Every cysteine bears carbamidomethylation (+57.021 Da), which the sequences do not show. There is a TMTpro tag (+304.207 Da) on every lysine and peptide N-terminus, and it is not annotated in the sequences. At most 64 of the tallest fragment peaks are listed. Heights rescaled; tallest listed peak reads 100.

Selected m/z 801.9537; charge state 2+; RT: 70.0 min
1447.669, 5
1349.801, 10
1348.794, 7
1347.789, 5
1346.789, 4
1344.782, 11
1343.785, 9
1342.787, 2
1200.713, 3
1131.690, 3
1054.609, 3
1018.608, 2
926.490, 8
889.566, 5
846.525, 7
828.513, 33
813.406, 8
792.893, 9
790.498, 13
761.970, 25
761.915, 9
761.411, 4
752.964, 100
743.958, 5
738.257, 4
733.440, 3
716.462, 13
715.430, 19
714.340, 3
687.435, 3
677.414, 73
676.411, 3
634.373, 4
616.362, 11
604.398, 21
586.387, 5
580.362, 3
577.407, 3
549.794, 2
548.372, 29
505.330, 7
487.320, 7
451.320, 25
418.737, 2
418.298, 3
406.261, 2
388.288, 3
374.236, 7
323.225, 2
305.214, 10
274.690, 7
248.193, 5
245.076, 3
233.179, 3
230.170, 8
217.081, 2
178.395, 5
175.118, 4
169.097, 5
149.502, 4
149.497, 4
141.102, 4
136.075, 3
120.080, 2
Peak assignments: intact tag at 305.214, y1 at 451.320, b2-H3PO4 at 487.320, y2 at 580.362, b3-H3PO4 at 616.362, y3 at 677.414, b3 at 714.340, b4-H3PO4 at 715.430, p-H3PO4++ at 752.964, y4 at 790.498, b4 at 813.406, b5-H3PO4 at 828.513, y5 at 889.566, b5 at 926.490, y6 at 1018.608, b7-H3PO4 at 1054.609, y7 at 1131.690
Assignment: S[Phospho]LEVIPEK, 99%
Mods: phosphorylation on S1; Molecular formula: C57[13C]14H122N11[15N]4O23P; Precursor error: +0.1 ppm; Share of listed intensity explained: 53%; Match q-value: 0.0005; Protein match: Inactive phospholipase C-like protein 2 (PLCL2, Q9UPR0); Protein positions: 1113-1120; Organism: Homo sapiens; Order not fixed by the main ion series: none

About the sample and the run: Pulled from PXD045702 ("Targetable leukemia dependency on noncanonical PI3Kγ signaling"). The sample was prepared from Homo sapiens. Sample details: extract: phosphopeptide enrichment (Fe-NTA). Protease used: trypsin. MS/MS on Orbitrap Fusion Lumos, fragmentation by HCD.